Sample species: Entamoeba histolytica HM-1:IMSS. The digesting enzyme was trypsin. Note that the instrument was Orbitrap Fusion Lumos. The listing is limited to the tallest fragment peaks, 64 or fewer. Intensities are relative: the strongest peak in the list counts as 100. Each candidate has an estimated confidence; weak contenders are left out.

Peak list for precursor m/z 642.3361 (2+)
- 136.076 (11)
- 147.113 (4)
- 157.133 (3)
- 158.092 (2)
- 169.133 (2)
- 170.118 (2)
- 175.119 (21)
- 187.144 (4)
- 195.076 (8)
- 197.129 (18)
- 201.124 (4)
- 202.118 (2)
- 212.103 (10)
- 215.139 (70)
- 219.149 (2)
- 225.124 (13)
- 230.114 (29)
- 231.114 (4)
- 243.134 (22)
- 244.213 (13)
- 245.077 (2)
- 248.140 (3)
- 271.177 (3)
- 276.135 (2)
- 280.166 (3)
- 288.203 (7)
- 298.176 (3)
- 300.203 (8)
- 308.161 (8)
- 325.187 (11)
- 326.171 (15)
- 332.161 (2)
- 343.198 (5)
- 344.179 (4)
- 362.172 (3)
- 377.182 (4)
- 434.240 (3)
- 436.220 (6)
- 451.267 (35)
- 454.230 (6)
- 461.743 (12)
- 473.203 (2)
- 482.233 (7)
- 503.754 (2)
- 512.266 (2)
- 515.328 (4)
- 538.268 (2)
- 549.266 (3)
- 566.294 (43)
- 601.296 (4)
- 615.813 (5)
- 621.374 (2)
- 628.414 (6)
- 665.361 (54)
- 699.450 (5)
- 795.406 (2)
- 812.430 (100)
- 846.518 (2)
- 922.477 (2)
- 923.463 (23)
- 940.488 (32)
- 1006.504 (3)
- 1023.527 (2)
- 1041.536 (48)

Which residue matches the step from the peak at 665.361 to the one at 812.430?
The two peaks differ by 147.069; this matches phenylalanine (F), residue mass 147.068.

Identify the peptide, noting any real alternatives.
ELTQFVDYLR
Estimated confidence: 0.99
Not ruled out: none

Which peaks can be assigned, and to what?
y(1)+ +R 175.12
y(2)+ +L 288.20
y(3)+ +Y 451.27
y(4)+ +D 566.29
y(5)+ +V 665.36
y(6)+ +F 812.43
y(7)+ +Q 940.49
y(8)+ +T 1041.54
b(2)+ +EL 243.13
b(3)+ +T 344.18
y(1)-NH3+ 158.09
y(2)-NH3+ 271.18
y(3)-NH3+ 434.24
y(4)-NH3+ 549.27
y(6)-NH3+ 795.41
y(7)-H2O+ 922.48
y(7)-NH3+ 923.46
y(7)-H2O++ 461.74
y(8)-H2O+ 1023.53
y(8)-H2O++ 512.27
b(2)-H2O+ 225.12
b(3)-H2O+ 326.17
b(4)-H2O+ 454.23
b(5)-H2O+ 601.30
a(2)+ 215.14
int. TQ-CO 202.12
int. TQ-H2O 212.10
int. TQ 230.11
int. QF-CO 248.14
int. QF 276.14
int. LTQ-H2O 325.19
int. LTQ 343.20
int. FVD 362.17
int. TQF 377.18
immonium Y 136.08
Likely interfering peptide: DELKDDEAC[+57.0215]FALINLR (3+, m/z 641.32): b(2)+ 245.08, y(4)+ 515.33, y(5)+ 628.41, y(6)+ 699.45, y(7)+ 846.52